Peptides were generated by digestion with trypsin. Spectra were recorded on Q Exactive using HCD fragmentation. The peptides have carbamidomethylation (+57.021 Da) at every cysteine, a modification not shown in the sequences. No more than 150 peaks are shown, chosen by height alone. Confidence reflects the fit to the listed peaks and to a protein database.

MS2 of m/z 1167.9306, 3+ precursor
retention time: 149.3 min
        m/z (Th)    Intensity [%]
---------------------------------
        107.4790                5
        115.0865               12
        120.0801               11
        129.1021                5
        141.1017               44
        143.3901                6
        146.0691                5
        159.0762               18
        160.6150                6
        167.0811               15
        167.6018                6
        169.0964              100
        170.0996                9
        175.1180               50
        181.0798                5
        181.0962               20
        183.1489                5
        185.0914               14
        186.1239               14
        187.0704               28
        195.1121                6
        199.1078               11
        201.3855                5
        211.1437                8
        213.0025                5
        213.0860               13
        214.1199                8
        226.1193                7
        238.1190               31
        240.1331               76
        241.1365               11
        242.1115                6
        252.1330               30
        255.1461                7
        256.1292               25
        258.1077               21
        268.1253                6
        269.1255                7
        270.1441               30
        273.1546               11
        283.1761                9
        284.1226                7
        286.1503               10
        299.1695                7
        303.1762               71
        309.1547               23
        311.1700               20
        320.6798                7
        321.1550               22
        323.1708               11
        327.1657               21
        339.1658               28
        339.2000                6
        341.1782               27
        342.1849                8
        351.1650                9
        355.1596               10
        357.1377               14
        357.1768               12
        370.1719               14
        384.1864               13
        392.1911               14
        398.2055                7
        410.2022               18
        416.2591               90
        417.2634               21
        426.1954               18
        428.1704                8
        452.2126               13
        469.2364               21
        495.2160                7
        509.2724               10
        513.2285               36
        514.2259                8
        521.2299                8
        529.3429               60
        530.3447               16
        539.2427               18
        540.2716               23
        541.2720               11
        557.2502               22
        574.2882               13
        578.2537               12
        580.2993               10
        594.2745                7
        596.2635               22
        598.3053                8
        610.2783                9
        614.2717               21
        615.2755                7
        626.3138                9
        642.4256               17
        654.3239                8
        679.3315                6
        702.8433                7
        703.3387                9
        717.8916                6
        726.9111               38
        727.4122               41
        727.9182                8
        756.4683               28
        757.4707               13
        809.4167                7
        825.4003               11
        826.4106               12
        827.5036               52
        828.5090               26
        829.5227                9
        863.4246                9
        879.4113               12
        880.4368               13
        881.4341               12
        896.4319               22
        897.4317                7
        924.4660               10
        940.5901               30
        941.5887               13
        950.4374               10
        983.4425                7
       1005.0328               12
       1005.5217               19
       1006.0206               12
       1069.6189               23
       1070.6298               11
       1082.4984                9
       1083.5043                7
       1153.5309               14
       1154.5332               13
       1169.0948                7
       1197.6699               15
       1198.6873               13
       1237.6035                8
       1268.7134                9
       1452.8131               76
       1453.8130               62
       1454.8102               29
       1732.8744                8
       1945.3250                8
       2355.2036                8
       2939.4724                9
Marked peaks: {"175.1180": "y1 +R", "303.1762": "y2 +Q", "416.2591": "y3 +I", "529.3429": "y4 +L", "642.4256": "y5 +L", "756.4683": "y6 +N", "827.5036": "y7 +A", "940.5901": "y8 +I", "1069.6189": "y9 +E", "1268.7134": "y11 +AQ", "1452.8131": "y13 +PS", "726.9111": "y13(2+)", "1005.0328": "y19(2+)", "187.0704": "b2 +DA", "258.1077": "b3 +A", "355.1596": "b4 +P", "426.1954": "b5 +A", "513.2285": "b6 +S", "614.2717": "b7 +T", "983.4425": "b11", "1082.4984": "b12 +V", "1153.5309": "b13 +A", "286.1503": "y2-NH3", "495.2160": "b6-H2O", "596.2635": "b7-H2O", "159.0762": "a2", "327.1657": "a4", "238.1190": "internal-PAS-H2O", "240.1331": "internal-AAP", "252.1330": "internal-TPA-H2O", "256.1292": "internal-PAS", "270.1441": "internal-TPA", "299.1695": "internal-IAN", "311.1700": "internal-AAPA", "341.1782": "internal-APTA", "357.1768": "internal-PAST", "370.1719": "internal-PASN", "384.1864": "internal-PSAQ", "469.2364": "internal-PASNV", "509.2724": "internal-PTAAPA", "540.2716": "internal-PASNVA", "557.2502": "internal-PAASTE", "626.3138": "internal-PSAQEI", "241.1365": "internal-AAP iso1", "342.1849": "internal-APTA iso1", "417.2634": "y3 iso1", "530.3447": "y4 iso1", "541.2720": "internal-PASNVA iso1", "615.2755": "b7 iso1", "727.4122": "y13(2+) iso1", "727.9182": "y13(2+) iso2", "757.4707": "y6 iso1", "828.5090": "y7 iso1", "941.5887": "y8 iso1", "1070.6298": "y9 iso1", "1083.5043": "b12 iso1", "1154.5332": "b13 iso1", "1453.8130": "y13 iso1", "1454.8102": "y13 iso2"}
Leading candidate: DAAPASTPASNVAPTAAPAASTEPSAQEIANLLIQR - 99%
Mods: none
Molecular formula: C149H245N43O54
Theoretical neutral mass: 3500.7747 Da
Explained intensity: 61%
Order not fixed by the main ion series: D1-A2, P8-N11, P14-A17, P18-E23, P24-S25, A26-Q27